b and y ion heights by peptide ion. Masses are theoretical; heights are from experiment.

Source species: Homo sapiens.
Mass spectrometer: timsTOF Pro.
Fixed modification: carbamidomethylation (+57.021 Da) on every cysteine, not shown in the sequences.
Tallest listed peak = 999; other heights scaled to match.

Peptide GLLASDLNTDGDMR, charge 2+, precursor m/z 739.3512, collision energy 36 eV
284.197 <999>[b3]  306.159 <650>[y2]  442.266 <577>[b5]  478.208 <422>[y4]  557.293 <577>[b6]
593.235 <684>[y5]  670.377 <382>[b7]  694.282 <577>[y6]  784.420 <261>[b8]  808.325 <718>[y7]
921.409 <194>[y8]  1036.436 <329>[y9]  1123.468 <369>[y10]  1194.505 <288>[y11]  1307.590 <295>[y12]

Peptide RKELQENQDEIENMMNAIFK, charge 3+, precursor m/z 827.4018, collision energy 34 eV
285.203 <939>[b2]  294.181 <711>[y2]  392.719 <109>[b6 2+]  407.265 <364>[y3]  427.717 <581>[y7 2+]
449.741 <777>[b7 2+]  478.302 <483>[y4]  513.770 <407>[b8 2+]  549.260 <635>[y9 2+]  592.345 <423>[y5]
605.802 <630>[y10 2+]  635.805 <771>[b10 2+]  655.389 <386>[b5]  692.347 <999>[b11 2+]  723.386 <657>[y6]
756.868 <342>[b12 2+]  784.431 <472>[b6]  791.866 <722>[y13 2+]  854.426 <261>[y7]  879.410 <429>[b14 2+]
944.930 <489>[b15 2+]  968.469 <212>[y8]  1001.951 <500>[b16 2+]  1097.512 <461>[y9]  1098.501 <478>[y18 2+]
1141.560 <467>[b9]  1210.596 <326>[y10]  1383.686 <375>[b11]

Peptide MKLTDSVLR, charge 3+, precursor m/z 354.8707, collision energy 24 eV
288.203 <999>[y2]  387.271 <531>[y3]  388.205 <609>[b7 2+]  474.303 <333>[y4]  589.301 <475>[b5]
589.330 <623>[y5]  690.378 <326>[y6]

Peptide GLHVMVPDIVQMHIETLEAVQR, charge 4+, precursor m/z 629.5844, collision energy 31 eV
303.178 <351>[y2]  308.172 <356>[b3]  358.208 <259>[y6 2+]  402.246 <421>[y3]  407.240 <313>[b4]
473.283 <351>[y4]  538.281 <999>[b5]  602.326 <502>[y5]  637.349 <448>[b6]  663.845 <470>[y11 2+]
715.410 <275>[y6]  777.409 <481>[y13 2+]  849.429 <346>[b8]  850.437 <454>[b15 2+]  939.991 <448>[y16 2+]
962.513 <481>[b9]  989.525 <54>[y17 2+]  1058.584 <292>[y9]

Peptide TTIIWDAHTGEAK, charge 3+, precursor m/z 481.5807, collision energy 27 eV
321.664 <887>[y6 2+]  505.262 <693>[y5]  564.278 <999>[y10 2+]  642.321 <510>[y6]  730.377 <632>[b6]
828.385 <377>[y8]  1014.464 <744>[y9]

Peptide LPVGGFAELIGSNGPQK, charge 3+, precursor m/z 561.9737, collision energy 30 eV
372.224 <999>[y3]  457.259 <159>[y9 2+]  543.289 <88>[y5]  571.324 <424>[b6]  630.321 <778>[y6]
642.361 <274>[b7]  687.342 <345>[y7]  771.404 <628>[b8]  800.426 <769>[y8]  884.488 <628>[b9]
913.510 <575>[y9]

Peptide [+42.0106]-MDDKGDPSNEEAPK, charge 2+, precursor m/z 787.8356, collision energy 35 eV
244.166 <792>[y2]  289.085 <551>[b2]  404.112 <678>[b3]  444.245 <815>[y4]  532.207 <884>[b4]
589.229 <999>[b5]  704.256 <517>[b6]  774.363 <930>[y7]  871.416 <609>[y8]  986.443 <758>[y9]
1002.383 <539>[b9]  1043.464 <574>[y10]

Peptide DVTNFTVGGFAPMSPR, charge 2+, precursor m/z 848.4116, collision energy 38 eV
215.103 <202>[b2]  272.172 <340>[y2]  316.150 <346>[b3]  359.204 <346>[y3]  430.193 <333>[b4]
490.244 <310>[y4]  577.262 <279>[b5]  587.297 <704>[y5]  658.334 <301>[y6]  678.309 <413>[b6]
777.378 <403>[b7]  805.403 <250>[y7]  834.399 <160>[b8]  862.424 <218>[y8]  891.421 <147>[b9]
919.445 <999>[y9]  1018.514 <477>[y10]  1038.489 <189>[b10]  1109.526 <83>[b11]  1119.562 <368>[y11]
1266.630 <125>[y12]

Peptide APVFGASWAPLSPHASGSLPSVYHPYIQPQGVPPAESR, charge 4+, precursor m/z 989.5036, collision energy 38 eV
262.151 <999>[y2]  268.166 <645>[b3]  415.234 <330>[b4]  472.255 <776>[b5]  543.293 <484>[b6]
630.325 <738>[b7]  656.336 <300>[y6]  709.864 <645>[b14 2+]  745.383 <315>[b15 2+]  769.902 <392>[y14 2+]
817.410 <599>[b17 2+]  887.441 <484>[b9]  1037.537 <369>[y10]  1184.610 <254>[b12]